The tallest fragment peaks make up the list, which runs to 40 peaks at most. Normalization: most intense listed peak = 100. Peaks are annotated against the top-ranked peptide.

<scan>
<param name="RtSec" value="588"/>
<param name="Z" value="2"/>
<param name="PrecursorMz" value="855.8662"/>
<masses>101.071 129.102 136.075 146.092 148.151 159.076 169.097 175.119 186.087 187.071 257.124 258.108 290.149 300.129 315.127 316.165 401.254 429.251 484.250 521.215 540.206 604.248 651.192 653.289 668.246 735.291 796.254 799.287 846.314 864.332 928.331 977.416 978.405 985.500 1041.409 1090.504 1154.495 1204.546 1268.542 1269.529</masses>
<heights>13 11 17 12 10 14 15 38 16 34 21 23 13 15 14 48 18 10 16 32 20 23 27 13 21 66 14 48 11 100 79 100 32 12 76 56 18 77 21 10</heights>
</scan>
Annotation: y_1 (175.12); y_2 (290.15); y_4 (521.22); y_5 (668.25); y_6 (799.29); y_7 (928.33); y_8 (1041.41); y_9 (1154.50); y_10 (1268.54); b_2 (187.07); b_3 (258.11); b_4 (315.13); y_5-CH4SO (604.25); y_6-CH4SO (735.29); y_7-CH4SO (864.33); y_8-CH4SO (977.42); y_9-CH4SO (1090.50); y_10-CH4SO (1204.55); b_6-NH3 (540.21); b_7-NH3 (653.29); a_2 (159.08); int AGQ (257.12); int GQN (300.13); imm Q (101.07)
Candidate: GEAGQNLLEMM[Oxidation]AC[Carbamidomethyl]DR [0.95]
Calculated mass: 1709.7171 Da | Error: +0.4 ppm | Matched intensity: 77% | Neutral mass: 1709.718 Da

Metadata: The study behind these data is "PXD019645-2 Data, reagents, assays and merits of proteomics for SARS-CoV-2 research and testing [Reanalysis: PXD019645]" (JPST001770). The enzyme used for digestion was trypsin. Spectrometer: Orbitrap Fusion Lumos.